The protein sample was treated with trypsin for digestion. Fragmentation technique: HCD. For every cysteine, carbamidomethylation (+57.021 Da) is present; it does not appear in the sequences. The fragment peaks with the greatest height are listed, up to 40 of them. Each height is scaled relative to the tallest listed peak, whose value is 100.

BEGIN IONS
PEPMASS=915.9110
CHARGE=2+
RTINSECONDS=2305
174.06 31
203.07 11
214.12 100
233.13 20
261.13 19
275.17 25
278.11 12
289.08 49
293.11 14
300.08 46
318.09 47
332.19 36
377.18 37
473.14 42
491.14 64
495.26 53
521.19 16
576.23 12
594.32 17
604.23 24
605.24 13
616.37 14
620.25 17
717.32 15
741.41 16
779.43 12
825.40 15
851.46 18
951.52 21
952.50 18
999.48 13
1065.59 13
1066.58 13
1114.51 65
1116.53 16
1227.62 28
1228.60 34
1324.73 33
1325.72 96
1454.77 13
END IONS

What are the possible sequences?
[+42.0106]-MDSDLIDEEFVYGQK
ID confidence: 0.99
Competing matches: none

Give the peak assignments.
b1 at 174.06; y2 at 275.17; b2 at 289.08; int(DSD-H2O) at 300.08; int(DSD) at 318.09; y3 at 332.19; b4-H2O at 473.14; b4 at 491.14; y4 at 495.26; int(DEEF) at 521.19; a5 at 576.23; y5 at 594.32; b5 at 604.23; b6 at 717.32; y6 at 741.41; y8 at 999.48; y9 at 1114.51
Apparently also in the isolation window: VNYEPYLTAYDLIGAK (2+), giving b2 at 214.12; b3 at 377.18; y6 at 616.37; y7 at 779.43; y9 at 951.52; y12 at 1324.73